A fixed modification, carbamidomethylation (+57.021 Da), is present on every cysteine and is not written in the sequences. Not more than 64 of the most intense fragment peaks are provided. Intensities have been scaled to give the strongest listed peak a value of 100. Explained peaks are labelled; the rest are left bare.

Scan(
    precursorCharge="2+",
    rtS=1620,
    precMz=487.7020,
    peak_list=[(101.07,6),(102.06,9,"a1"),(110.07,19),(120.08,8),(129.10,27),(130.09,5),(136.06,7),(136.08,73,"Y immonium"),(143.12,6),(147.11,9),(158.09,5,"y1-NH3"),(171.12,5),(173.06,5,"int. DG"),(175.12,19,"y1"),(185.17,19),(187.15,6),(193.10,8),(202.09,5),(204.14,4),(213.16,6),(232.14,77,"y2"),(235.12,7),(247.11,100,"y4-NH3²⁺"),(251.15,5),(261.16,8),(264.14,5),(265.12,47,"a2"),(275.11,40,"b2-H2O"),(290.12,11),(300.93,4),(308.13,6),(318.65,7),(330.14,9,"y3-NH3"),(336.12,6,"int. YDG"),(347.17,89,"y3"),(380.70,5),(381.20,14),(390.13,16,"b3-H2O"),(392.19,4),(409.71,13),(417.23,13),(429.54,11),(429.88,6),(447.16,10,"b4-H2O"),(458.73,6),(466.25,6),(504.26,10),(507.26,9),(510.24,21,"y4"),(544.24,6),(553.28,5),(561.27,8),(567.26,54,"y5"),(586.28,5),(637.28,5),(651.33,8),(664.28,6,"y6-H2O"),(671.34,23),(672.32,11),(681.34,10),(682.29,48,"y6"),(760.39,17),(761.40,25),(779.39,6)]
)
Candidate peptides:
#1 EYDGYN[+0.9840]GR	high
Molecular formula: C41H55N11O17 | Calculated mass: 973.3777 Da | Error: +12.0 ppm | Bonds covered: 6 of 7 | Neutral mass: 973.389 Da

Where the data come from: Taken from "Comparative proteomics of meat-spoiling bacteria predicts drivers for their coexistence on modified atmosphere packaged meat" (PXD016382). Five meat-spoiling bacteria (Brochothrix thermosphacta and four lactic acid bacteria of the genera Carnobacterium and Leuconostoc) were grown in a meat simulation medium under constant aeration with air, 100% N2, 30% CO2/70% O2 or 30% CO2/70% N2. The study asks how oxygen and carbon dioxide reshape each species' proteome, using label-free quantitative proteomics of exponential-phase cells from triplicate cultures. Sample conditions: material: bacterial cells; medium: meat simulation medium; time: exponential growth phase. The protease used was trypsin. Spectra were recorded on Q Exactive HF-X using HCD fragmentation.